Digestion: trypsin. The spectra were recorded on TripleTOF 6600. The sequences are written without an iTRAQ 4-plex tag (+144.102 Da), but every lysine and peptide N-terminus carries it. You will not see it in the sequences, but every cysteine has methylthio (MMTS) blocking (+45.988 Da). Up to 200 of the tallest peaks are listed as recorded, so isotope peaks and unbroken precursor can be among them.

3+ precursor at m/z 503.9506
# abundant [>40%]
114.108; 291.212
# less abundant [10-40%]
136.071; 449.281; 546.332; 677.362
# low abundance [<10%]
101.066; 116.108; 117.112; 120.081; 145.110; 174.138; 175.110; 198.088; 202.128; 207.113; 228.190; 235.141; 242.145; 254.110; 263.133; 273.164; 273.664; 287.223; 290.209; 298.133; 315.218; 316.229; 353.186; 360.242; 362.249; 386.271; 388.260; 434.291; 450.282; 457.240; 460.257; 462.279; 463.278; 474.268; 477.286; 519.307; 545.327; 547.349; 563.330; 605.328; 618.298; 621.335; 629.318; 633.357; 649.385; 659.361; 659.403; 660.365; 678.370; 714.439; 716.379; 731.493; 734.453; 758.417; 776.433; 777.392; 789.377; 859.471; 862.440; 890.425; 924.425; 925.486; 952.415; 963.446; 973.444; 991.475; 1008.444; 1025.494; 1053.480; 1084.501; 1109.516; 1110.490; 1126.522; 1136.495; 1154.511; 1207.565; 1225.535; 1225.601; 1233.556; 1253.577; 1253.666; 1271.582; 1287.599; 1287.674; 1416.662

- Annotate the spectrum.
  114.108,tag reporter
116.108,tag reporter
117.112,tag reporter
120.081,imm F
174.138,a1
202.128,b1
287.223,a2
291.212,y1
315.218,b2
362.249,y2
434.291,a3
449.281,y3
450.282,y3+i
462.279,b3
474.268,y8^2
545.327,b4-18
546.332,y4
563.330,b4
633.357,y5
659.361,b5-18
677.362,b5
678.370,b5+i
758.417,b6-18
776.433,b6
859.471,b7-18

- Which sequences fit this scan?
  * GIFTNVTSPSAK [high]

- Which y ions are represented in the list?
  y1, y2, y3, y4, y5 and y8.

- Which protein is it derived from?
  Sedoheptulose-1,7-bisphosphatase, chloroplastic (COLO4_25669, A0A1R3I0N1), residues 307 to 318.